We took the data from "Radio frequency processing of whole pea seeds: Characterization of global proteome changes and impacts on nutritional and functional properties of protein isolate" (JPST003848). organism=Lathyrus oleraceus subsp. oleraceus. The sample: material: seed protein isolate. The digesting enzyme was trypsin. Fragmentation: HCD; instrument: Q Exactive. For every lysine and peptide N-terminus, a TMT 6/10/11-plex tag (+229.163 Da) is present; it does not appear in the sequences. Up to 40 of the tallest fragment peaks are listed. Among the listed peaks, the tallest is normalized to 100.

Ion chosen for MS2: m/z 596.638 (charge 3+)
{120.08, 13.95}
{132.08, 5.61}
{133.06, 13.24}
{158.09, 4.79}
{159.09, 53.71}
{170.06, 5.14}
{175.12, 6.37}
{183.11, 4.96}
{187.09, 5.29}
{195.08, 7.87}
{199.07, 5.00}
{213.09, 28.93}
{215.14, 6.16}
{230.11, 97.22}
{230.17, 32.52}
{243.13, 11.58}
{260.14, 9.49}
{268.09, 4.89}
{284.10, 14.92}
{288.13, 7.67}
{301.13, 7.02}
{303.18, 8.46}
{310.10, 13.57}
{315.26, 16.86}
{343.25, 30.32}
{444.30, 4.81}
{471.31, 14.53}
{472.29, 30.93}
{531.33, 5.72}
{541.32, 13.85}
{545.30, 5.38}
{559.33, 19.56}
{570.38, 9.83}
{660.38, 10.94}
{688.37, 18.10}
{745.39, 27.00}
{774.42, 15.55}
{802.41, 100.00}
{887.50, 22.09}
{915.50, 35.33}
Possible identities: {"IESEGGLIETWNPN": "99%"}
Share of listed intensity explained: 83%
Observed mass: 1786.892 Da
Order taken from the database: I8-N12
What each peak is:
- 133.06: y(1)
- 159.09: immonium W
- 213.09: y(2)-NH3
- 215.14: internal IE-CO
- 230.11: y(2)
- 230.17: cleaved tag
- 243.13: internal IE
- 260.14: internal TW-CO
- 288.13: internal TW
- 301.13: internal WN
- 315.26: a(1)
- 343.25: b(1)
- 444.30: a(2)
- 472.29: b(2)
- 531.33: a(3)
- 541.32: b(3)-H2O
- 559.33: b(3)
- 660.38: a(4)
- 688.37: b(4)
- 745.39: b(5)
- 774.42: a(6)
- 802.41: b(6)
- 887.50: a(7)
- 915.50: b(7)